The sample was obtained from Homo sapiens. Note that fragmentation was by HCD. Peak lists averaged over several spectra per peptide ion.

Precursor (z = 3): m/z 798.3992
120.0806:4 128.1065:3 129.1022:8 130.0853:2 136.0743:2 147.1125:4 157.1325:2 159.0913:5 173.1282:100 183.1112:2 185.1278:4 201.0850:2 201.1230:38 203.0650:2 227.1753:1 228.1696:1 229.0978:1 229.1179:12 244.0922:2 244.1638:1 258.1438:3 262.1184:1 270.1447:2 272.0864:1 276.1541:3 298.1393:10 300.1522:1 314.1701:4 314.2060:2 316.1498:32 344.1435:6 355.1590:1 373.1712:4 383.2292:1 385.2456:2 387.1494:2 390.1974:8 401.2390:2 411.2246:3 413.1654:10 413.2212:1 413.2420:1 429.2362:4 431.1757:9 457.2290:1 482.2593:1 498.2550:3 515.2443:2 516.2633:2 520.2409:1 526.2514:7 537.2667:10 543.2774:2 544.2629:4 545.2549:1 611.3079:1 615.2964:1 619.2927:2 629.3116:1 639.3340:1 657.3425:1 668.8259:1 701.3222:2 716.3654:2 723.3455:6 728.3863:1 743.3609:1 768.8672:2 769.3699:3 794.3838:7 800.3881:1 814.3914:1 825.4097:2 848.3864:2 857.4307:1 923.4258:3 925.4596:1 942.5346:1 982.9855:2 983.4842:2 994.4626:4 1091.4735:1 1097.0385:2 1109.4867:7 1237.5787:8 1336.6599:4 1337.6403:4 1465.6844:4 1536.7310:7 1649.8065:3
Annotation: y11 at 1237.5787 | y11++ at 619.2927 | y12 +V at 1336.6599 | y12++ at 668.8259 | y13 +E at 1465.6844 | y14 +A at 1536.7310 | y14++ at 768.8672 | y15 +I at 1649.8065 | y15++ at 825.4097 | y17++ +SI at 925.4596 | y18++ +D at 982.9855 | y20++ +DL at 1097.0385 | b2 +SL at 201.1230 | b3 +D at 316.1498 | b4 +L at 429.2362 | b5 +D at 544.2629 | y7-H2O at 800.3881 | b2-H2O at 183.1112 | b3-H2O at 298.1393 | b4-H2O at 411.2246 | b5-H2O at 526.2514 | a2 at 173.1282 | a4 at 401.2390 | a5 at 516.2633 | int IA-CO at 157.1325 | int IA at 185.1278 | int AE at 201.0850 | int DS at 203.0650 | int II at 227.1753 | int LD at 229.1179 | int AEV at 300.1522 | int IAE at 314.1701 | int SII at 314.2060 | int DLD at 344.1435 | int SIIA at 385.2456 | int IAEV at 413.2420 | int DLDS at 431.1757 | int LDLD at 457.2290 | Imm-Y at 136.0743 | y14++ isotope at 769.3699 | y18++ isotope at 983.4842
Best match: SLDLDSIIAEVGAQYEDIAQRS (0.95)
Molecular formula: C102H165N27O39 | Theoretical neutral mass: 2392.1758 Da | Residues whose order the peaks leave open: S1-L2, S6-I7, G12-S22